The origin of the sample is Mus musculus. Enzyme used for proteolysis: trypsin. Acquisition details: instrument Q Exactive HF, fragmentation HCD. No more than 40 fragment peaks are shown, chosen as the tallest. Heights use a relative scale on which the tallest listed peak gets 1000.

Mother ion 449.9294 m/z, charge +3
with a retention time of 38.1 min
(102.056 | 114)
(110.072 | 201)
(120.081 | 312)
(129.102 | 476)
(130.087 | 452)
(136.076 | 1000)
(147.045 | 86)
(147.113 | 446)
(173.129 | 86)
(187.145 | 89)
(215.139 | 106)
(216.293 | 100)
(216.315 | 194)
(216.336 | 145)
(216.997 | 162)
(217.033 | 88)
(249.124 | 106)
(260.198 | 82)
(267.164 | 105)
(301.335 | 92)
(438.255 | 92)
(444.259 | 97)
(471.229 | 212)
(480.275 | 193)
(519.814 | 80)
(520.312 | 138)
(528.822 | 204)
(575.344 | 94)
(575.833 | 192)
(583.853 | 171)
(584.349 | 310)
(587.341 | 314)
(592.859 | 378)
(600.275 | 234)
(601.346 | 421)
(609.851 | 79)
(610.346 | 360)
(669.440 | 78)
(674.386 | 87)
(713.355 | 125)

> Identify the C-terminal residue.
Lysine (K).

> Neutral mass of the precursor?
The neutral mass is 1346.766 Da, from (m/z − 1.00728) × 3.

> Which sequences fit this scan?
{"YQRILERLEK": "99%"}

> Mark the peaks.
y1+ 147.11
y8++ 528.82
y9++ 592.86
b5+ 674.39
b7++ 480.28
b9++ 601.35
y1-H2O+ 129.10
y1-NH3+ 130.09
y8-NH3++ 520.31
y9-H2O++ 583.85
y9-NH3++ 584.35
parent-NH3+++ 444.26
E immonium 102.06
Y immonium 136.08

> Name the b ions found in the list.
b5, b7 and b9.

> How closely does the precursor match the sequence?
The theoretical m/z is 449.9296, which gives an error of -0.5 ppm.

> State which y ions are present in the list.
y1, y8 and y9.

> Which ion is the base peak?
The ion observed at m/z 136.076 is Y immonium. It represents the immonium ion of tyrosine.